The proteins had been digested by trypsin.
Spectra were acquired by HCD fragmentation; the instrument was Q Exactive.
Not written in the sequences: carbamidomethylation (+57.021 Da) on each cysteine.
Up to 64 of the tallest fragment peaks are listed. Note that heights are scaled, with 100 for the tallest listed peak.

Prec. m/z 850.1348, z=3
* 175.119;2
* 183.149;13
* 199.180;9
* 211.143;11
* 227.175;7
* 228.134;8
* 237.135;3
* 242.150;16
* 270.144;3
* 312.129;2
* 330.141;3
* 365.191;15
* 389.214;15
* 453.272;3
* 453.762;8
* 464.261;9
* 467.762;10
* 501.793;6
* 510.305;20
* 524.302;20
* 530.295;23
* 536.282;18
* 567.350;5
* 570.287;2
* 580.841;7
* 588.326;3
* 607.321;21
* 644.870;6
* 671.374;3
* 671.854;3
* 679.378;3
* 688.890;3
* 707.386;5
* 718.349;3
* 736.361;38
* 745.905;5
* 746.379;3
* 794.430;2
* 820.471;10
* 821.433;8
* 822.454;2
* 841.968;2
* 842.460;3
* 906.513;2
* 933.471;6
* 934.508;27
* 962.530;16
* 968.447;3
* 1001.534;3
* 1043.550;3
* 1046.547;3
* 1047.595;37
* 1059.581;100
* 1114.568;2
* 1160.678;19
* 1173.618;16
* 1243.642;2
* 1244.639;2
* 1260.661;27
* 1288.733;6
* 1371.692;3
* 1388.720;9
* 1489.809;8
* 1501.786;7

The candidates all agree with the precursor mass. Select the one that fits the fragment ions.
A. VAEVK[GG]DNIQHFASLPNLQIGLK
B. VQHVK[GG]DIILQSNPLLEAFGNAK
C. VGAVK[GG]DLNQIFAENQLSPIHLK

The answer is B. Matched b and y ions per candidate: 0 for A, 24 for B and 1 for C.

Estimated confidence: near certain
Marked peaks: [(183.149, "internal-PL-CO"), (199.180, "internal-II-CO"), (211.143, "internal-PL"), (227.175, "internal-II"), (228.134, "b2"), (237.135, "internal-HV"), (242.150, "internal-LQ"), (312.129, "internal-QSN-H2O"), (330.141, "internal-QSN"), (365.191, "b3"), (389.214, "y4"), (453.272, "internal-PLLE"), (464.261, "b4"), (467.762, "b7^2+"), (524.302, "b8^2+"), (530.295, "y10^2+"), (536.282, "y5"), (580.841, "b9^2+"), (607.321, "y6"), (644.870, "b10^2+"), (671.374, "internal-PLLEAF"), (679.378, "b11-H2O^2+"), (718.349, "y7-H2O"), (736.361, "y7"), (821.433, "b6"), (841.968, "b14-NH3^2+"), (906.513, "a7"), (934.508, "b7"), (962.530, "y9"), (1047.595, "b8"), (1059.581, "y10"), (1160.678, "b9"), (1173.618, "y11"), (1243.642, "y12-NH3"), (1244.639, "y12-NH3 isotope"), (1260.661, "y12"), (1288.733, "b10"), (1371.692, "y13-NH3"), (1388.720, "y13"), (1489.809, "b12"), (1501.786, "y14")]